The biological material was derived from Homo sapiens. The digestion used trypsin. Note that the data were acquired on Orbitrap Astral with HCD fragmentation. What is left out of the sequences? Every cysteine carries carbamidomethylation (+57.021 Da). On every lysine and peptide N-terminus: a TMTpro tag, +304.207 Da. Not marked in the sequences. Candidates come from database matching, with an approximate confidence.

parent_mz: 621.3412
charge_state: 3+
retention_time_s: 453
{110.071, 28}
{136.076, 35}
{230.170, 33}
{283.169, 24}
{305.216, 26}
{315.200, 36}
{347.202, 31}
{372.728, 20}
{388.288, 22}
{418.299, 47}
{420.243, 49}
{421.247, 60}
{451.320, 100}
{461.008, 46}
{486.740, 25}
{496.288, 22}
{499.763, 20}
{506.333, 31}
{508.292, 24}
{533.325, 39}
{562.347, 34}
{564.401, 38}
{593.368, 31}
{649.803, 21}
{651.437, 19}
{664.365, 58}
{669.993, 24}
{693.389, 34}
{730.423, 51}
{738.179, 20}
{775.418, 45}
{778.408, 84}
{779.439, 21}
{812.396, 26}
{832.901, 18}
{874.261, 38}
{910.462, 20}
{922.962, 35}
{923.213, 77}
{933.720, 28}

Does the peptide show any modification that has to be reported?
Negative.

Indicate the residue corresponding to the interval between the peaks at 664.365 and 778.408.
Between the peaks lies a gap of 114.043, matching asparagine (N), for which the residue mass is 114.043.

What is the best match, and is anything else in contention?
DLMNMQSSSLK
P(correct): 0.99
Alternatives: none

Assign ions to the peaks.
451.320 is y1 | 564.401 is y2 | 651.437 is y3 | 420.243 is b1 | 533.325 is b2 | 664.365 is b3 | 778.408 is b4 | 305.216 is tag ion

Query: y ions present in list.
y1, y2 and y3.

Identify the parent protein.
Protein DOP1B (DOP1B, Q9Y3R5), residues 2008 to 2018.

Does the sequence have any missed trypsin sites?
No.